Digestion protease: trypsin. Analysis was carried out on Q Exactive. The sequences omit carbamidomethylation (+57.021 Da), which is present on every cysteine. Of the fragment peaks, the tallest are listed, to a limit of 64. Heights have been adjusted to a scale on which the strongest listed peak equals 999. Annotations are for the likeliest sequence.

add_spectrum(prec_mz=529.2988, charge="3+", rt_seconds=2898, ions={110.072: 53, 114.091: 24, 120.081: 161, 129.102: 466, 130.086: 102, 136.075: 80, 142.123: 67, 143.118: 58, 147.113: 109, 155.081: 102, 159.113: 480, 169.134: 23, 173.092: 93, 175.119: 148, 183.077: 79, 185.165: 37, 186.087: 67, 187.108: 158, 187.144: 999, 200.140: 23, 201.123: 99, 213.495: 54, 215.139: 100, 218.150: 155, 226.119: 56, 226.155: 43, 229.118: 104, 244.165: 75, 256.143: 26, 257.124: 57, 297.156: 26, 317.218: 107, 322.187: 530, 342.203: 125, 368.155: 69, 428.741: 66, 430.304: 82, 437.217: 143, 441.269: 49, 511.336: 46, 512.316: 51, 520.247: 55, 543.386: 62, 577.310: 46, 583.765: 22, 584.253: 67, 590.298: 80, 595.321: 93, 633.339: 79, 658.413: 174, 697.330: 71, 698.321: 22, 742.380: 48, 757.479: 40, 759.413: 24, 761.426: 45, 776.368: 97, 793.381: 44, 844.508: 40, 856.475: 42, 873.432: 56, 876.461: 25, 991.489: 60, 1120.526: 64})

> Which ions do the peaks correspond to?
y1 147.113; y2 218.150; y3 317.218; y3^2 159.113; y4 430.304; y5 543.386; y6 658.413; y7 757.479; y8 844.508; b7 742.380; y1-H2O 129.102; y1-NH3 130.086; y2-H2O 200.140; y2-NH3 201.123; b2-H2O 183.077; b4-H2O 368.155; b6-H2O 595.321; a2 173.092; internal AGQ 257.124; internal DLL 342.203; internal VDLL 441.269

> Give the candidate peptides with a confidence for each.
EAGQKVESVDLLVAK (prob. 99%)

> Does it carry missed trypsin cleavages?
The number of missed sites is 1: after K5.

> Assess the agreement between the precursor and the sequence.
Error +1.4 ppm vs. calculated m/z 529.2980.

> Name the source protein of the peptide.
Electron transfer flavoprotein subunit beta (DPMN_075817, A0A9D3YIV6), residues 234 to 248.